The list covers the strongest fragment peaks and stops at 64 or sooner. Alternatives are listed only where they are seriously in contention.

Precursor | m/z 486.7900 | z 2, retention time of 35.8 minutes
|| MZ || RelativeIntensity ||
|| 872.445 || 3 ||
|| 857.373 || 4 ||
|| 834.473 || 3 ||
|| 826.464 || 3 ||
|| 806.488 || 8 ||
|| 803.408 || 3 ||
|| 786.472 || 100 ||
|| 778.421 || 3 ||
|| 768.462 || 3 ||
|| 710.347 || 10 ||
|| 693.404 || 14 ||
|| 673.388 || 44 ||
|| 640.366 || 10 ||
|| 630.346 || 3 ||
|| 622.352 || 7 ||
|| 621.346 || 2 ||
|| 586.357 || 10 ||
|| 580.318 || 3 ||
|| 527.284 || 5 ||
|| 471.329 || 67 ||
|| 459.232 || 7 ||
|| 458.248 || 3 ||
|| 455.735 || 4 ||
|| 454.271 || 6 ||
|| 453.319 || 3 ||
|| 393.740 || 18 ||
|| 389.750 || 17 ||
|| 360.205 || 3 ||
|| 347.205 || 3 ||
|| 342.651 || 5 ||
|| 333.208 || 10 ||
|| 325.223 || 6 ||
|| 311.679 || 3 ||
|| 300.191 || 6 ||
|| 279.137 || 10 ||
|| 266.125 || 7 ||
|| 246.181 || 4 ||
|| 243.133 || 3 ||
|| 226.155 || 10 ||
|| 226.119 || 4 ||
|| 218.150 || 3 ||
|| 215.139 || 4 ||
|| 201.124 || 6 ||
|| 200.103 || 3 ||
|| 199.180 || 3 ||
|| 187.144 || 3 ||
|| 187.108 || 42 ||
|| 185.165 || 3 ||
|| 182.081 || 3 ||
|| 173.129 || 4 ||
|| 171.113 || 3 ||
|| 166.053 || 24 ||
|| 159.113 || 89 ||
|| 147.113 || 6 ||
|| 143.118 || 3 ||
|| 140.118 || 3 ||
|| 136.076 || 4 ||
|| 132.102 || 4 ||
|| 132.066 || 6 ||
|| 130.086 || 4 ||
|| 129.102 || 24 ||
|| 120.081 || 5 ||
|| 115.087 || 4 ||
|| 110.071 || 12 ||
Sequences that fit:
1. SVLSDPKVK [high, 99%]
Mods: none
Theoretical neutral mass: 971.5651 Da
Intensity explained: 64%
Protein's organism: Homo sapiens
Residues whose order the peaks leave open: S1-V2, P6-K7
Fragment assignments: 786.472 is y7, 159.113 is a2, 471.329 is y4, 673.388 is y6, 187.108 is b2, 129.102 is y1-H2O, 393.740 is y7(2+), 586.357 is y5, 226.155 is int. PK, 325.223 is int. PKV, 147.113 is y1, 201.124 is int. LS, 300.191 is b3, 173.129 is int. LS-CO, 130.086 is y1-NH3, 246.181 is y2, 768.462 is y7-H2O, 453.319 is y4-H2O, 826.464 is b8
Further peaks fit a co-eluting peptide: HQKSVLIM[Oxidation], charge 2, m/z 486.27; its peaks: 166.053 is y1, 266.125 is b2, 279.137 is y2, 580.318 is b5, 693.404 is b6, 806.488 is b7, 834.473 is y7

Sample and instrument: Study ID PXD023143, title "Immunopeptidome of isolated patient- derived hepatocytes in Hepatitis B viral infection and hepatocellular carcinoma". organism=Homo sapiens. Experimental condition: extract: HLA-I bound peptides (immunoprecipitation). Enzyme field: none; sample not digested. The instrument in this experiment was Orbitrap Fusion Lumos; ions were fragmented by HCD.